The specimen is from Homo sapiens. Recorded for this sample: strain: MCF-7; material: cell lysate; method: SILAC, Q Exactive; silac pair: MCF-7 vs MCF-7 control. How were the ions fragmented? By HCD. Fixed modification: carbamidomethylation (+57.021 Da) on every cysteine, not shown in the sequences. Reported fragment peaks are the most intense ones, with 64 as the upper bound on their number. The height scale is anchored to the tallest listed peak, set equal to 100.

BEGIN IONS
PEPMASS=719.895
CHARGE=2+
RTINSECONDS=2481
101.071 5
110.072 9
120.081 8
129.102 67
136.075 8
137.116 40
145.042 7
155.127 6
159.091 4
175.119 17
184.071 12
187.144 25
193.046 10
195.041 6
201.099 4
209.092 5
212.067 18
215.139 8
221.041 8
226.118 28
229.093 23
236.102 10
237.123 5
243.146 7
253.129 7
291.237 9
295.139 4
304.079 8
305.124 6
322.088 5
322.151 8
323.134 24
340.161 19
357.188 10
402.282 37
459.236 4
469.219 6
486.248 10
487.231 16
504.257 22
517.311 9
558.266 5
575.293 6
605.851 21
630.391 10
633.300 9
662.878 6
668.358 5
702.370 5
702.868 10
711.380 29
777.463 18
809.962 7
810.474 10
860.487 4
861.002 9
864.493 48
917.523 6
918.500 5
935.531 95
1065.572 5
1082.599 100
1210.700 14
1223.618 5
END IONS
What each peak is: 175.119 y1 +R, 402.282 y3 +KV, 517.311 y4 +D, 630.391 y5 +I, 777.463 y6 +F, 864.493 y7 +S, 935.531 y8 +A, 1082.599 y9 +F, 1210.700 y10 +K, 605.851 y10++, 662.878 y11++ +N, 229.093 b2 +NN, 357.188 b3 +K, 504.257 b4 +F, 575.293 b5 +A, 917.523 y8-H2O, 918.500 y8-NH3, 1065.572 y9-NH3, 212.067 b2-NH3, 340.161 b3-NH3, 486.248 b4-H2O, 487.231 b4-NH3, 558.266 b5-NH3, 201.099 a2, 711.380 prec-NH3++, 243.146 NK internal, 120.081 imm. F
Candidate sequences:
1. NNKFASFIDKVR - 0.99
Calculated mass: 1437.7728 Da; Intensity explained: 58%; Observed mass: 1437.775 Da